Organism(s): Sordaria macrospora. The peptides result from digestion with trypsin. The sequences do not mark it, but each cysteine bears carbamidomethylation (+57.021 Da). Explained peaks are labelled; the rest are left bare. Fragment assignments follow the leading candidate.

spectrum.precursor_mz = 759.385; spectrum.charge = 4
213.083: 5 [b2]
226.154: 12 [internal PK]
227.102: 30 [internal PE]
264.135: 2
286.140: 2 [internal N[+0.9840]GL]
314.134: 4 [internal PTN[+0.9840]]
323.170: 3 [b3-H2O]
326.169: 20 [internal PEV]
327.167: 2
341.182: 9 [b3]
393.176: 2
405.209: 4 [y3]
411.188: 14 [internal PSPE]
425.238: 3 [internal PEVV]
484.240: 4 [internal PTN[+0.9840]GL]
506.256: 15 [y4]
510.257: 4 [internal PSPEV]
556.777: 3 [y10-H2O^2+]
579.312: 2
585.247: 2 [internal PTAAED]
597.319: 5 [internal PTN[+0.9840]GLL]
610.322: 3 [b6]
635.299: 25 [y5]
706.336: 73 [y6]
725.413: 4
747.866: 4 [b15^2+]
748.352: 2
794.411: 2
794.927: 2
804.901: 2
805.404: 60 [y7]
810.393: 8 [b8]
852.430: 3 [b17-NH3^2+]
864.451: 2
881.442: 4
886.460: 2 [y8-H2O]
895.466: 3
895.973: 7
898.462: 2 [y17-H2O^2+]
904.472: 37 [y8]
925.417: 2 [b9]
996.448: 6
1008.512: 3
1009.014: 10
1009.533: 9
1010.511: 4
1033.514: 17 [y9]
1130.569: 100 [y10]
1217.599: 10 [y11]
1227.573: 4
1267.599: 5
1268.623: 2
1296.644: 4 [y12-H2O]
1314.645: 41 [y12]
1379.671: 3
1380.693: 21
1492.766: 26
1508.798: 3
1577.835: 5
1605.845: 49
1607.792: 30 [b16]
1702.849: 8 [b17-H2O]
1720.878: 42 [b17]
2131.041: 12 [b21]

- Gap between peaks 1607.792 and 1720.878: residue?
  Delta = 113.086; match: leucine or isoleucine (L/I) (residue mass 113.084).

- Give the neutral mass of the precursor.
  Computed: 3033.511 Da. Method: (m/z − 1.00728) × 4.

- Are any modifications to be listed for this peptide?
  Yes. On the peptide: deamidation on N14.

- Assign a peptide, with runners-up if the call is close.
  DPKPTAAEDAKPTN[+0.9840]GLLPSPEVVAETTER (0.90)

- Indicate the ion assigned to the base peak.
  The ion at m/z 1130.569 is y10, corresponding to the last 10 residues (PEVVAETTER), charge 1+.

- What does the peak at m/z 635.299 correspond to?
  Identity of m/z 635.299: y5 - the last 5 residues (ETTER), charge 1+.

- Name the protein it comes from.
  AMP-activated protein kinase glycogen-binding domain-containing protein (SMACR_07073, A0A8S8ZLW7), residues 1236 to 1264.